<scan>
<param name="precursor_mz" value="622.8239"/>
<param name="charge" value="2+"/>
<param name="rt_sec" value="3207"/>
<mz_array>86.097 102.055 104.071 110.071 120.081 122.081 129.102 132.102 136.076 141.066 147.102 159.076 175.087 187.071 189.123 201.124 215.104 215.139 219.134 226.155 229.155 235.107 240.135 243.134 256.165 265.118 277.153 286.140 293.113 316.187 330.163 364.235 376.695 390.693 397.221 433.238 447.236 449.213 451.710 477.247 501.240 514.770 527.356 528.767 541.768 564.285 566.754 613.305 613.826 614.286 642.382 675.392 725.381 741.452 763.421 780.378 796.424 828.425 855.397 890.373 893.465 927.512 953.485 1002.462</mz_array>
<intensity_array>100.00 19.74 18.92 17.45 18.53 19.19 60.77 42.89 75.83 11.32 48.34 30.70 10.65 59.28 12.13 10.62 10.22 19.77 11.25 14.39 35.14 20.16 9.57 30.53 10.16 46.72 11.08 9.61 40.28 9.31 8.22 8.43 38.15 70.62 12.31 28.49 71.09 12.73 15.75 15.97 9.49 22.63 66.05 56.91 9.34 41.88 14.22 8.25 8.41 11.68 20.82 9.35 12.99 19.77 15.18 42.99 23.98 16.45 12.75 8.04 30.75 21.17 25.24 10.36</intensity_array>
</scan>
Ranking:
1. YERPPHLYAV: 99%
Mods: none
Theoretical neutral mass: 1243.6350 Da
Mass error: -1.4 ppm
Matched intensity: 39%
Backbone bonds with an ion: 6 of 9
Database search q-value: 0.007
Observed mass: 1243.633 Da
Residues the ladder does not order: Y1-E2, P4-H6
What each peak is: y2 = 189.12; b2 = 293.11; b3 = 449.21; b6 = 780.38; b6++ = 390.69; b7 = 893.47; b7++ = 447.24; b8++ = 528.77; b9++ = 564.29; a2 = 265.12; immonium L/I = 86.10; immonium E = 102.06; immonium H = 110.07; immonium Y = 136.08

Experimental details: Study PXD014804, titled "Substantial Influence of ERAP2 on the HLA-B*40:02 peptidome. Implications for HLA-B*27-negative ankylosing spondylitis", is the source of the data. The sample derives from Homo sapiens. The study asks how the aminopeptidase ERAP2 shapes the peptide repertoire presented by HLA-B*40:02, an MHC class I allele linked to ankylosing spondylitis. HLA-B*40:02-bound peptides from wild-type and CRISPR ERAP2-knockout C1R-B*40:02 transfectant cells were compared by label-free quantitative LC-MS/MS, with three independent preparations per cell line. Experimental condition: strain: HMy2.C1R transfected with HLA-B*40:02; material: B lymphoblastoid cells; extract: HLA class I-bound peptides (W6/32 immunoaffinity, acid elution). Measurement was carried out with no protease digestion. Fragmentation: HCD; instrument: Q Exactive.